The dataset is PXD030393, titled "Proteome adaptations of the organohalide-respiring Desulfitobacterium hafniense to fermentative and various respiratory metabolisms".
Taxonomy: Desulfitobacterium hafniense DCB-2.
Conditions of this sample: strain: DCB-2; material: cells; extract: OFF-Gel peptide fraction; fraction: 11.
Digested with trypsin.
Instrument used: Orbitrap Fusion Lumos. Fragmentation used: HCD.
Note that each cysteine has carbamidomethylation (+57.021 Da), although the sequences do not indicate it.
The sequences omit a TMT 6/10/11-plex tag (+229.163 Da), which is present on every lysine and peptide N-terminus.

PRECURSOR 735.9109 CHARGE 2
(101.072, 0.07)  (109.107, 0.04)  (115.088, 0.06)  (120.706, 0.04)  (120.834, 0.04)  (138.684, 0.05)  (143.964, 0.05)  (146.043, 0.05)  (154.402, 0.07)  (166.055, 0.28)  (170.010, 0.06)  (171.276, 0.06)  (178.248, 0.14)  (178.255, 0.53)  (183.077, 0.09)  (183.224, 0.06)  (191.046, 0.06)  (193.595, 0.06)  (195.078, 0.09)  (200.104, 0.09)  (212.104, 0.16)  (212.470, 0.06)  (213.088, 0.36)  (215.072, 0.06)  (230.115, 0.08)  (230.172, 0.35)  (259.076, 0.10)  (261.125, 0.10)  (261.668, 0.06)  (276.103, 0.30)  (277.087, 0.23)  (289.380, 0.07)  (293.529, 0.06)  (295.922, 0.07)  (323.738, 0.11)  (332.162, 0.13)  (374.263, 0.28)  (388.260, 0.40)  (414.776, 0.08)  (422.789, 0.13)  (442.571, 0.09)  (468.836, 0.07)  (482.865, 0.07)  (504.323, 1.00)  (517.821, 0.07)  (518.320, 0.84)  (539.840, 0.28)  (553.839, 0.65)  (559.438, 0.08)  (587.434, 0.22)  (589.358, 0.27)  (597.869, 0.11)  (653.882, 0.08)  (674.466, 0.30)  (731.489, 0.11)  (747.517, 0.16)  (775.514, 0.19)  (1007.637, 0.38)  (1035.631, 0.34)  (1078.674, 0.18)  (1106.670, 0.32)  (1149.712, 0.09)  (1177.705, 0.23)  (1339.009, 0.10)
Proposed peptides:
1) KSTPYAAQM(+15.99) [very strong, 99%]
Mods: oxidation on M9 | Monoisotopic mass: 1469.7954 Da | From protein: Small ribosomal subunit protein uS11 (rpsK, B8G1Z2) | Position in protein: 57-65 | Species: Desulfitobacterium hafniense | Measured neutral mass: 1469.807 Da | Peptide ends: one end was not made by the enzyme
Interpreted peaks:
(101.072, 0.07) [immonium Q]  (109.107, 0.04) [unassigned]  (115.088, 0.06) [unassigned]  (120.706, 0.04) [unassigned]  (120.834, 0.04) [unassigned]  (138.684, 0.05) [unassigned]  (143.964, 0.05) [unassigned]  (146.043, 0.05) [unassigned]  (154.402, 0.07) [unassigned]  (166.055, 0.28) [y1]  (170.010, 0.06) [unassigned]  (171.276, 0.06) [unassigned]  (178.248, 0.14) [unassigned]  (178.255, 0.53) [unassigned]  (183.077, 0.09) [unassigned]  (183.224, 0.06) [unassigned]  (191.046, 0.06) [unassigned]  (193.595, 0.06) [unassigned]  (195.078, 0.09) [unassigned]  (200.104, 0.09) [unassigned]  (212.104, 0.16) [unassigned]  (212.470, 0.06) [unassigned]  (213.088, 0.36) [unassigned]  (215.072, 0.06) [unassigned]  (230.115, 0.08) [y2-CH4SO]  (230.172, 0.35) [cleaved tag]  (259.076, 0.10) [unassigned]  (261.125, 0.10) [unassigned]  (261.668, 0.06) [unassigned]  (276.103, 0.30) [y2-H2O]  (277.087, 0.23) [y2-NH3]  (289.380, 0.07) [unassigned]  (293.529, 0.06) [unassigned]  (295.922, 0.07) [unassigned]  (323.738, 0.11) [unassigned]  (332.162, 0.13) [int PYA]  (374.263, 0.28) [unassigned]  (388.260, 0.40) [unassigned]  (414.776, 0.08) [unassigned]  (422.789, 0.13) [unassigned]  (442.571, 0.09) [unassigned]  (468.836, 0.07) [unassigned]  (482.865, 0.07) [unassigned]  (504.323, 1.00) [unassigned]  (517.821, 0.07) [unassigned]  (518.320, 0.84) [b5++]  (539.840, 0.28) [unassigned]  (553.839, 0.65) [b6++]  (559.438, 0.08) [a1]  (587.434, 0.22) [b1]  (589.358, 0.27) [b7++]  (597.869, 0.11) [unassigned]  (653.882, 0.08) [unassigned]  (674.466, 0.30) [b2]  (731.489, 0.11) [unassigned]  (747.517, 0.16) [a3]  (775.514, 0.19) [b3]  (1007.637, 0.38) [a5]  (1035.631, 0.34) [b5]  (1078.674, 0.18) [a6]  (1106.670, 0.32) [b6]  (1149.712, 0.09) [a7]  (1177.705, 0.23) [b7]  (1339.009, 0.10) [unassigned]